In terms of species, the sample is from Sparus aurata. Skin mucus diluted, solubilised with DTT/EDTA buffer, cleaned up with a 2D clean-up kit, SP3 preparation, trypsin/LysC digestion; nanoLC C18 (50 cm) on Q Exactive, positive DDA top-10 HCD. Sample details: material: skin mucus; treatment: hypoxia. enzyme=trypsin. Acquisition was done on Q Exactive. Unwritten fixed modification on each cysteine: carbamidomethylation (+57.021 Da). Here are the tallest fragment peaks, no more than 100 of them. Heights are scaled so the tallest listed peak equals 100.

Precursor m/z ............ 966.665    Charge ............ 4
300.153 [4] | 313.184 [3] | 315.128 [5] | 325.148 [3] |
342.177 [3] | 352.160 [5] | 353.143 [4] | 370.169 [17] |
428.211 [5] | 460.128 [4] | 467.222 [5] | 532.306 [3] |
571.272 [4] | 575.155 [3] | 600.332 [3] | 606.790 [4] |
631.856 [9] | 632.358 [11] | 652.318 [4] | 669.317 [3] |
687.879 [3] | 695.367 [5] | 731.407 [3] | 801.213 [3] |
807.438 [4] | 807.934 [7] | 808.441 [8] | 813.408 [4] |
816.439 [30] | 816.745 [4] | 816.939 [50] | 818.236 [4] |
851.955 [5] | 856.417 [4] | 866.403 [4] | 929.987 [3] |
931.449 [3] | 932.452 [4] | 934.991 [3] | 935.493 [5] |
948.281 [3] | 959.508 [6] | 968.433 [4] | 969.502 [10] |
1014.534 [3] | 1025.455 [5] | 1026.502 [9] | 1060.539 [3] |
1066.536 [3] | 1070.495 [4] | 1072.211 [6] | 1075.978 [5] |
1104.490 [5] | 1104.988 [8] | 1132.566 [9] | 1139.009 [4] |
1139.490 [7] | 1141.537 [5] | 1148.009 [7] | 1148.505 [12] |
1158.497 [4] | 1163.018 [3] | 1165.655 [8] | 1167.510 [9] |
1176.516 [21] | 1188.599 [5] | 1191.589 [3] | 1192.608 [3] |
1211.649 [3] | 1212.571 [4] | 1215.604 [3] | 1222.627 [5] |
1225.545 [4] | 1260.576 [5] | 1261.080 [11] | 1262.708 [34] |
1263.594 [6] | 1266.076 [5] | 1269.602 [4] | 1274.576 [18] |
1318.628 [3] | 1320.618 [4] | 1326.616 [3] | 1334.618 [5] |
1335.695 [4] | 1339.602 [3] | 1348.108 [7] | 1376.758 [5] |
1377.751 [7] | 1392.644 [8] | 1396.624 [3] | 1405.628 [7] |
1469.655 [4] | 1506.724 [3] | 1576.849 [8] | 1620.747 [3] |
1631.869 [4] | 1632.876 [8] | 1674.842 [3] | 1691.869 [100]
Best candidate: GFGSFRFPSSAAGGSGPSHGSGGTGSGPVFNEDNDDDLYG (confidence 0.90)
Chemical formula: C165H231N47O62 | Calculated monoisotopic mass: 3862.6368 Da | Explained intensity: 21% | Bonds covered: 15 of 39 | From protein: Transitional endoplasmic reticulum ATPase (VCP, A0A671VWG5) | Taxon: Sparus aurata
What each peak is: {"571.27": "b11++", "606.79": "b12++", "652.32": "b6+", "968.43": "b21++", "1025.46": "b23++", "1070.50": "b10+", "1075.98": "b24++", "1104.49": "b25++", "1104.99": "b25++ isotope", "1139.01": "b26-H2O++", "1139.49": "b26-NH3++", "1141.54": "b11+", "1148.01": "b26++", "1148.51": "b26++ isotope", "1167.51": "b27-H2O++", "1176.52": "b27++", "1212.57": "b12+", "1269.60": "b13+", "1274.58": "b29++", "1326.62": "b14+", "1339.60": "b30-NH3++", "1348.11": "b30++", "1396.62": "b15-NH3+", "1469.66": "b32++"}